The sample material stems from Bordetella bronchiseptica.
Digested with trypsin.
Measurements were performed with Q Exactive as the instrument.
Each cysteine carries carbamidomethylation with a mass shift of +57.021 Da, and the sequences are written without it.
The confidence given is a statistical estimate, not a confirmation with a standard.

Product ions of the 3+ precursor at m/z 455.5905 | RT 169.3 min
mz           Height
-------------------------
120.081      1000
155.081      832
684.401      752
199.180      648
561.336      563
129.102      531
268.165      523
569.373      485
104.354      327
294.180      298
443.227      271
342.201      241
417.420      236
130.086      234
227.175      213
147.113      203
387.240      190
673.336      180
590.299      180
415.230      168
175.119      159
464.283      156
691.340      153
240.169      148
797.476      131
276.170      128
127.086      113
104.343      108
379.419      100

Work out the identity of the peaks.
120.081 (b3-H2O++); 561.336 (y5+); 129.102 (y1-H2O+); 268.165 (int(LPG)); 294.180 (y2+); 443.227 (b5+); 130.086 (y1-NH3+); 147.113 (y1+); 673.336 (b7-H2O+); 590.299 (b6+); 415.230 (a5+); 464.283 (y4+); 691.340 (b7+); 276.170 (y2-H2O+)

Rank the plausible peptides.
KGAGEFTLPGLFK
Posterior probability: 99%

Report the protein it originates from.
DNA-binding protein HU (hup, A0ABR4R8P5), residues 90 to 102.